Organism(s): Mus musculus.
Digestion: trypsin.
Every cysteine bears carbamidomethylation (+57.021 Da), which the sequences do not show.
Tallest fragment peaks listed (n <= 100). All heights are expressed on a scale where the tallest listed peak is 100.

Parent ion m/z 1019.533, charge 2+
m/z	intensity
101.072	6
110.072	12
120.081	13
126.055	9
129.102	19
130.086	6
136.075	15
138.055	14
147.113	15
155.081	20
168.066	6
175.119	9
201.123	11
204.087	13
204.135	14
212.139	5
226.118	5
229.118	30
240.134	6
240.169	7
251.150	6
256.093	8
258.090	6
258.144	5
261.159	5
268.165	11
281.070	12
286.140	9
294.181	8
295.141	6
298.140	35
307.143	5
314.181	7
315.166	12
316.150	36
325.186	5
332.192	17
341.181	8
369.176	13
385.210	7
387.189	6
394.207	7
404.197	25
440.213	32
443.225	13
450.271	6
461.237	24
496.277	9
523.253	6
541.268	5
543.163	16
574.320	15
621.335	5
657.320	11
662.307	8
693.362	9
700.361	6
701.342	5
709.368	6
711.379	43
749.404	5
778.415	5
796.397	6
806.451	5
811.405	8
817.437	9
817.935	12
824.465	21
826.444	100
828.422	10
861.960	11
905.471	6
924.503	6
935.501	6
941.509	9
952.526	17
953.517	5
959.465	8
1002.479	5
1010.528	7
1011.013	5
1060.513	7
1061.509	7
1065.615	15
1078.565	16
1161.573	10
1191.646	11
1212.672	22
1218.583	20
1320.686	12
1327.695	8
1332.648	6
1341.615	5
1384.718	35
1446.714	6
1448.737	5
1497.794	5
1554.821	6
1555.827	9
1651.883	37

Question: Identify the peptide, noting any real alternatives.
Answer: IDSAPGLGDFLQLHIEQGK - firm, 99%

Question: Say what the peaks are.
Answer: {"y1": 147.113, "y2": 204.135, "y3": 332.192, "y4": 461.237, "y5": 574.320, "y7": 824.465, "y8": 952.526, "y9": 1065.615, "y10": 1212.672, "y12": 1384.718, "y13": 1497.794, "y13++": 749.404, "y14": 1554.821, "y15": 1651.883, "y15++": 826.444, "y16++": 861.960, "y17++": 905.471, "b2": 229.118, "b3": 316.150, "b4": 387.189, "b6": 541.268, "b8": 711.379, "b13": 1327.695, "y1-H2O": 129.102, "y1-NH3": 130.086, "y3-H2O": 314.181, "y3-NH3": 315.166, "y4-H2O": 443.225, "y7-H2O": 806.451, "y8-NH3": 935.501, "y15-H2O++": 817.437, "y15-NH3++": 817.935, "b3-H2O": 298.140, "b4-H2O": 369.176, "b6-H2O": 523.253, "b8-H2O": 693.362, "b14-H2O": 1446.714, "a2": 201.123, "precursor-H2O++": 1010.528, "precursor-NH3++": 1011.013, "int PG": 155.081, "int APG": 226.118, "int LH": 251.150, "int FL": 261.159, "int PGL": 268.165, "int LGD": 286.140, "int PGLG": 325.186, "int PGLGD": 440.213, "Imm-Q": 101.072, "Imm-H": 110.072, "Imm-F": 120.081, "y14 isotope": 1555.827}

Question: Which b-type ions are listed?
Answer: b2, b3, b4, b6, b8 and b13.